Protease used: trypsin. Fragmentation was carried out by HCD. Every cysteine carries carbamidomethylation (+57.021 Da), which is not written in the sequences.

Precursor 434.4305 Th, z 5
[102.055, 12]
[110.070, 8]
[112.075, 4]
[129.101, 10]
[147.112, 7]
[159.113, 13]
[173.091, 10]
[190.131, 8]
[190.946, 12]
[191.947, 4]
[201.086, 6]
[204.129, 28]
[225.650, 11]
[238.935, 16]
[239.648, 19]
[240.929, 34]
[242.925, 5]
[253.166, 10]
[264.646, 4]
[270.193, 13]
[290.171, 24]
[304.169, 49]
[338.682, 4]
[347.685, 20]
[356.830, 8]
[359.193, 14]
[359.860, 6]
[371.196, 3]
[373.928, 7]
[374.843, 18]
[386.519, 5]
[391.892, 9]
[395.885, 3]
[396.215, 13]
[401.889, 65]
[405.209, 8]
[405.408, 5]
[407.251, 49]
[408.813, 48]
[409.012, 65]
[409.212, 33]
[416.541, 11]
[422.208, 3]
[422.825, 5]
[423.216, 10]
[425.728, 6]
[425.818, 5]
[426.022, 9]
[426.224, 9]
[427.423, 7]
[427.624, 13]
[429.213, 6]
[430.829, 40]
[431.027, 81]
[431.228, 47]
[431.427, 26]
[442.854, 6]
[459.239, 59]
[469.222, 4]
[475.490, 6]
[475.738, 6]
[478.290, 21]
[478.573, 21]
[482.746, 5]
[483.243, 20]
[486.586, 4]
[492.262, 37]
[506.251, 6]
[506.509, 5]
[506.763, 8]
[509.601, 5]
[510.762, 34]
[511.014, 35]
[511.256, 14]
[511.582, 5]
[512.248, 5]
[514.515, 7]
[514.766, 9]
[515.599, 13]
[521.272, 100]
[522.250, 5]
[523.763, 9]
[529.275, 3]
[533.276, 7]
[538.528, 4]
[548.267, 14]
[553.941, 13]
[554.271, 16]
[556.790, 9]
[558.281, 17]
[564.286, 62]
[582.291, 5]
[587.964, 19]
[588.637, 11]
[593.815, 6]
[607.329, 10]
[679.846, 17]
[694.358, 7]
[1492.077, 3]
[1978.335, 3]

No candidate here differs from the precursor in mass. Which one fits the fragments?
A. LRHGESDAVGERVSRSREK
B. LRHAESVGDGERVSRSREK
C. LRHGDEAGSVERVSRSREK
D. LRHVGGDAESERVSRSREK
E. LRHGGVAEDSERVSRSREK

The answer is B. Per candidate, the matched b and y ions number 7 for A, 18 for B, 5 for C, 5 for D and 5 for E.

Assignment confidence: secure, 99%
Assignments: immonium E 102.06, immonium H 110.07, y1-H2O 129.10, y1 147.11, int(AE-CO) 173.09, int(AE) 201.09, b3++ 204.13, b4++ 239.65, b2-NH3 253.17, b2 270.19, b5++ 304.17, b6-H2O++ 338.68, b6++ 347.69, y10+++ 401.89, b3 407.25, b8++ 425.73, p-H2O^5 430.83, p-NH3^5 431.03, p-NH3^5 isotope 431.23, p-NH3^5 2nd isotope 431.43, y12+++ 459.24, b4 478.29, b9++ 483.24, y13+++ 492.26, y14+++ 521.27, y15+++ 564.29, y16+++ 587.96, y10-NH3++ 593.82, b5 607.33, y12-NH3++ 679.85, b6 694.36